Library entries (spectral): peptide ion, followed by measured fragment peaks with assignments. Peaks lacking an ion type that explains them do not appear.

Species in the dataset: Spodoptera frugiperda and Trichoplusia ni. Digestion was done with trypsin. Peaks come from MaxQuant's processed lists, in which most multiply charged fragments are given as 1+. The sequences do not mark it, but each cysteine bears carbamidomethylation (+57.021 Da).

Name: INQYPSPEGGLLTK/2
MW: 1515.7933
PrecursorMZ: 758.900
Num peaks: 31
129.102 21 y1-18
130.086 9 y1-17
136.076 19 immonium Y
147.113 19 y1
157.097 7 internal-PS-28
185.092 9 internal-PS
187.071 5 internal-EG
187.144 6 internal-LT-28
197.129 6 internal-LT-18
211.108 7 b2-17
215.139 7 internal-LT
227.102 6 internal-PE
228.134 41 b2
243.109 28 internal-NQ
248.161 8 y2
264.135 17 internal-QY-28
284.124 6 internal-PEG
292.129 6 internal-QY
338.183 10 b3-18
339.169 15 b3-17
356.193 59 b3
406.174 7 internal-NQY
454.231 8 internal-PEGGL
519.257 7 b4
567.317 8 internal-PEGGLL
588.374 16 y6
814.467 50 y8
901.505 13 y9
980.545 8 y10-18
998.553 100 y10
1161.616 16 y11
Match probability: 0.90

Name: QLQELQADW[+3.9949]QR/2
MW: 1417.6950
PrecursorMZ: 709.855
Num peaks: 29
158.093 7 y1-17
175.119 50 y1
214.155 73 a2
224.139 57 b2-18
225.123 31 b2-17
240.098 14 internal-QE-18
242.150 44 b2
258.109 58 internal-QE
286.151 14 y2-17
303.177 17 y2
352.198 20 b3-18
353.181 91 b3-17
370.208 15 b3
371.193 20 internal-LQE
481.241 19 b4-18
482.225 37 b4-17
493.252 72 y3
608.278 37 y4
679.315 91 y5
789.361 11 y6-18
790.349 36 y6-17
807.374 100 y6
920.459 93 y7
1031.488 18 y8-18
1049.502 81 y8
1159.547 28 y9-18
1160.537 41 y9-17
1177.561 84 y9
1290.646 8 y10
Match probability: 0.90

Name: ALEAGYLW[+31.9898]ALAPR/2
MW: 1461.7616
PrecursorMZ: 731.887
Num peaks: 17
136.076 87 immonium Y
157.134 100 a2
175.119 47 y1
185.128 77 b2
215.139 17 internal-LE-28
243.133 23 internal-LE
272.172 47 y2
292.129 11 internal-AGY
314.170 31 b3
343.208 34 y3
527.330 20 y5
728.372 31 y6-17
745.399 45 y6
1021.544 34 y8
1078.566 82 y9
1149.604 64 y10
1278.650 39 y11
Match probability: 0.90